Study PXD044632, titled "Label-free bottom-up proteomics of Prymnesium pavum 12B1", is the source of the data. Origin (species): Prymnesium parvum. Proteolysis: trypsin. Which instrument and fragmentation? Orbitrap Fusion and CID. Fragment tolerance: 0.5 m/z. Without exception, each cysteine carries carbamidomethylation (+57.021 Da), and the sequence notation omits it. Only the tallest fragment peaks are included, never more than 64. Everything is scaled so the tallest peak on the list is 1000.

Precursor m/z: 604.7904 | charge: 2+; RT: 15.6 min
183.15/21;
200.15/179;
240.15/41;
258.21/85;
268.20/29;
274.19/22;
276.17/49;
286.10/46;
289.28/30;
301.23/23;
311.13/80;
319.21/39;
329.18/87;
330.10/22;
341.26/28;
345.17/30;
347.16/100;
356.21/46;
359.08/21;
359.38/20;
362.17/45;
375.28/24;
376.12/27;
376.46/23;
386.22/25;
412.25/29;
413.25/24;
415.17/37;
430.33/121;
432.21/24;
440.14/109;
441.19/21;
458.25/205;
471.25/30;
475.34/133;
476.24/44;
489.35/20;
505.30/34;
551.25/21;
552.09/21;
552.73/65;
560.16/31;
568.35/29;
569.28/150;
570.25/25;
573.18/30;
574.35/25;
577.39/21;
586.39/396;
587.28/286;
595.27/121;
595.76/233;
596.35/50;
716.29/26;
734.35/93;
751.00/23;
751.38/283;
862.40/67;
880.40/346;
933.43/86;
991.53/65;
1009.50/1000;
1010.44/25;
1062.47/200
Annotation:
1009.50: y8
880.40: y7
751.38: y6
595.76: prec-18(2+)
458.25: b4
1062.47: b9
200.15: b2
569.28: y9(2+)
475.34: y4
430.33: a4
440.14: b4-18
347.16: y3
734.35: b6
329.18: b3
933.43: b8
258.21: y2-18
311.13: b3-18
991.53: y8-18
276.17: y2
476.24: y4+i
505.30: y8(2+)
716.29: b6-18
1010.44: y8+i
301.23: a3
183.15: b2-17
Possible peptides: {"AKEEFEQAEK": "99%"}
Formula: C52H81N13O20
Error: -4.8 ppm
Intensity explained: 66%
Backbone bonds with an ion: 8 of 9
Neutral mass: 1207.566 Da
Order not fixed by the main ion series: F5-E6